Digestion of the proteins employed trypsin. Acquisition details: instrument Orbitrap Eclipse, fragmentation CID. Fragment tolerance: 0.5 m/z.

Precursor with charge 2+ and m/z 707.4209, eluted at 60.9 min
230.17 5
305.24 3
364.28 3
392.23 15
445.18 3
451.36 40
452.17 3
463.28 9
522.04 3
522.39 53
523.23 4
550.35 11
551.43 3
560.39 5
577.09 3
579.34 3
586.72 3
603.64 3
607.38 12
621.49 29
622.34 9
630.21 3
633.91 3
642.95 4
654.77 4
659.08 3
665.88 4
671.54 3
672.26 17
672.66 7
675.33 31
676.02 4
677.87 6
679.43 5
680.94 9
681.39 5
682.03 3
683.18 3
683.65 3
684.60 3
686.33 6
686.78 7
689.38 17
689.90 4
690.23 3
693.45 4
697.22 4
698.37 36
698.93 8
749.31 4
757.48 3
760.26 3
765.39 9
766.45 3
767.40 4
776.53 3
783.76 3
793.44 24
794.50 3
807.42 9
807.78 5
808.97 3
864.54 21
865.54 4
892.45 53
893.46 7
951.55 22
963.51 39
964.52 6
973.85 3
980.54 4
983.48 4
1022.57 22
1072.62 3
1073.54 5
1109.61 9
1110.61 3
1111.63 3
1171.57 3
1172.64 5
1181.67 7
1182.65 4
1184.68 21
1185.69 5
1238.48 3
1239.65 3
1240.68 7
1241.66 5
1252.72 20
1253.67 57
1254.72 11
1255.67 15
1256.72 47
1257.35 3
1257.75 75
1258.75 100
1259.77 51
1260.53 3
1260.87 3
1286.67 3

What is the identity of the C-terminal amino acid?
It is lysine (K).

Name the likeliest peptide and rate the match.
[+304.2071]-SASGWVAK[+304.2071]
Match probability: 99%

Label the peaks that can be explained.
364.28: a1; 392.23: b1; 451.36: y1; 452.17: y1 isotope; 463.28: b2; 522.39: y2; 523.23: y2 isotope; 550.35: b3; 551.43: b3 isotope; 579.34: a4; 607.38: b4; 621.49: y3; 622.34: y3 isotope; 698.37: parent-H2O(2+); 793.44: b5; 794.50: b5 isotope; 807.42: y4; 864.54: y5; 865.54: y5 isotope; 892.45: b6; 893.46: b6 isotope; 951.55: y6; 963.51: b7; 964.52: b7 isotope; 1022.57: y7

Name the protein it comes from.
Dipeptide-binding ABC transporter, periplasmic substrate-binding component (KY5_5211, A0A291QEU3), residues 340 to 347.